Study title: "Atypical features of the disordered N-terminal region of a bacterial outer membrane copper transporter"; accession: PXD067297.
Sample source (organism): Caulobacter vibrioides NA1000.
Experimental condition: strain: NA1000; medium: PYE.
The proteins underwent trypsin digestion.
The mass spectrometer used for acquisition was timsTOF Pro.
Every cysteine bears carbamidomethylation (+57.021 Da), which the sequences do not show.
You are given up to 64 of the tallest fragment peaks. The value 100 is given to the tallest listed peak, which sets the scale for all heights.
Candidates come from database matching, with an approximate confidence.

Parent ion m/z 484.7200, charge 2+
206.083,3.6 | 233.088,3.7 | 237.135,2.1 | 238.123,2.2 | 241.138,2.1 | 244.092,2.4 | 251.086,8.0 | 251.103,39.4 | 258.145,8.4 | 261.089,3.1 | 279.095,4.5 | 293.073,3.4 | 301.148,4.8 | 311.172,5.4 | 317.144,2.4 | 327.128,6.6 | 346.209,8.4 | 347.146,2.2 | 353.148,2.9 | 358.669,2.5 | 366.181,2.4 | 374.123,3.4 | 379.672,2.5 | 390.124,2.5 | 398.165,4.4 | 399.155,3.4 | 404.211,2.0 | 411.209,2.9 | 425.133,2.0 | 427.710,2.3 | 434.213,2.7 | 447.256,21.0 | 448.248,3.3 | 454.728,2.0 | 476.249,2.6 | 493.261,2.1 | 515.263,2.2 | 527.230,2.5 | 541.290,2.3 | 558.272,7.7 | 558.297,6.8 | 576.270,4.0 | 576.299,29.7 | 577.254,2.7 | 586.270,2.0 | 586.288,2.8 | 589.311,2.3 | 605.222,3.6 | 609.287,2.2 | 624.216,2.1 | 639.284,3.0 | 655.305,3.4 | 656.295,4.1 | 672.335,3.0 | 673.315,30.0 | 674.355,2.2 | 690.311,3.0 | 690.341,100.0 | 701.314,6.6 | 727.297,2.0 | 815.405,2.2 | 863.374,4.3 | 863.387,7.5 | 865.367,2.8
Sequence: DYNETAQK
Chance of being right: 99%
Alternative assignments: none
Molecular formula: C40H61N11O17; Theoretical neutral mass: 967.4247 Da; Precursor error: +0.8 ppm; Explained intensity: 61%; Bonds covered: 4 of 7; Protein: LemA protein (CCNA_03568, A0A0H3CDF3); Position in protein: 156-163; Species: Caulobacter vibrioides; Measured neutral mass: 967.425 Da
Interpreted peaks: 244.092 -> internal NE; 251.103 -> a2; 258.145 -> y2-NH3; 261.089 -> b2-H2O; 279.095 -> b2; 301.148 -> internal TAQ; 346.209 -> y3; 447.256 -> y4; 576.299 -> y5; 605.222 -> b5-H2O; 672.335 -> y6-H2O; 673.315 -> y6-NH3; 690.341 -> y6